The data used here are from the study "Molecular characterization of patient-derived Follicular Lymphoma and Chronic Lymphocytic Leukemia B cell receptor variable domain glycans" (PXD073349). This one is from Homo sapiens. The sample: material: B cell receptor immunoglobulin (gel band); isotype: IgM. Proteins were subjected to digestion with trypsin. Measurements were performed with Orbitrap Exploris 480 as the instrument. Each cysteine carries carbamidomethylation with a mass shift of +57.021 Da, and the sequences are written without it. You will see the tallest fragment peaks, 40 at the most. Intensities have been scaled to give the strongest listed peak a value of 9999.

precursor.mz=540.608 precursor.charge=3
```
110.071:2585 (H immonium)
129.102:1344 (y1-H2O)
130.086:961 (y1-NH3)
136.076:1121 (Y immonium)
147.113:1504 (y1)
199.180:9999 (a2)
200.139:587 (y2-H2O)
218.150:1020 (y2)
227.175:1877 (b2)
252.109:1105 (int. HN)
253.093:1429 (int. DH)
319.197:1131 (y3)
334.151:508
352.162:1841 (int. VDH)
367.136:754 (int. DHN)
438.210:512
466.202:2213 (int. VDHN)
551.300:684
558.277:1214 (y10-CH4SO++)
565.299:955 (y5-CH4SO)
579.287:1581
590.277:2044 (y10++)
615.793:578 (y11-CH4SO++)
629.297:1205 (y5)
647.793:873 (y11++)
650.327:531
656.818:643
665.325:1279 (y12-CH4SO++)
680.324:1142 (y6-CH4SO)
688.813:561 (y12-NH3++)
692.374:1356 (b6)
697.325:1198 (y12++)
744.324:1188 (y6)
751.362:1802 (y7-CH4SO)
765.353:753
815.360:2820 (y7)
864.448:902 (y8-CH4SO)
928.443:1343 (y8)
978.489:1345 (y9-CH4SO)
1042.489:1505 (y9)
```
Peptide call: LIVDHNIADYM(ox)TAK
Certainty: 99%
Molecular formula: C71H114N18O23S
Calculated monoisotopic mass: 1618.8025 Da
Explained intensity: 91%
Source protein: Pre-mRNA-processing-splicing factor 8 (PRPF8, Q6P2Q9)
Location: 999-1012
Species: Homo sapiens
Precursor neutral mass: 1618.802 Da